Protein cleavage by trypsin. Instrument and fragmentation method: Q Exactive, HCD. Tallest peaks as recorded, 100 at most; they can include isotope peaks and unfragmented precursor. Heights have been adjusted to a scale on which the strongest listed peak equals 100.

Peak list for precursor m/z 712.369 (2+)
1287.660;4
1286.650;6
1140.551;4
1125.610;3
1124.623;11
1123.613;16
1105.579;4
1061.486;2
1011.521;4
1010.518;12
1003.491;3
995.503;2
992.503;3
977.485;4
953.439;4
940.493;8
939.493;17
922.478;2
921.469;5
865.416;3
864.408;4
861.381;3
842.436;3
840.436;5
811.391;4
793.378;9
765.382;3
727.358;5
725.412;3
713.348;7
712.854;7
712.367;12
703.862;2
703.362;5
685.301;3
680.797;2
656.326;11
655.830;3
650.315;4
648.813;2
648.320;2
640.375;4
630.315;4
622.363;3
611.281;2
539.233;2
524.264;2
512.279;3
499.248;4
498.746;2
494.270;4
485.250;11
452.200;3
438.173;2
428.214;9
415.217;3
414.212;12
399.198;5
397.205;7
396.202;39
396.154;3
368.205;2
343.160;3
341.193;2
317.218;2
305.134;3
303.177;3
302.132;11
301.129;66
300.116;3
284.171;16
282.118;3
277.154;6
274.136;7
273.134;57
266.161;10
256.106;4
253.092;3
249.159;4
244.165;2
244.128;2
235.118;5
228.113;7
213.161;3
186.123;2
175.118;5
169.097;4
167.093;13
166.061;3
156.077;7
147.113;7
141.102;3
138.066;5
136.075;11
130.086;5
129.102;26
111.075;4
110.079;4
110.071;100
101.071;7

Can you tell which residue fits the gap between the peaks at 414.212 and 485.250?
With a residue mass of 71.037, alanine (A) matches the gap of 71.038.

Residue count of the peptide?
12 residues.

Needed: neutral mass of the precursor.
1422.723 Da [(m/z − 1.00728) × 2].

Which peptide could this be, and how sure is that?
HYLAPSDKLDHK
Reliability: high

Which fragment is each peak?
  110.071 imm(H)
  111.075 imm(H) isotope
  129.102 y1-H2O
  130.086 y1-NH3
  136.075 imm(Y)
  141.102 int(AP-CO)
  147.113 y1
  169.097 int(AP)
  244.128 int(DK)
  249.159 int(YL-CO)
  253.092 int(DH)
  266.161 y2-H2O
  273.134 a2
  274.136 a2 isotope
  277.154 int(YL)
  284.171 y2
  300.116 int(PSD)
  301.129 b2
  302.132 b2 isotope
  396.202 b3-H2O
  397.205 b3-H2O isotope
  399.198 y3
  414.212 b3
  415.217 b3 isotope
  428.214 int(PSDK)
  485.250 b4
  494.270 y4-H2O
  512.279 y4
  622.363 y5-H2O
  630.315 b11-H2O++
  640.375 y5
  656.326 int(PSDKLD)
  703.362 precursor-H2O++
  703.862 precursor-H2O++ isotope
  712.367 precursor++
  842.436 y7
  921.469 y8-H2O
  922.478 y8-H2O isotope
  939.493 y8
  940.493 y8 isotope
  992.503 y9-H2O
  1010.518 y9
  1011.521 y9 isotope
  1123.613 y10
  1124.623 y10 isotope
  1140.551 b10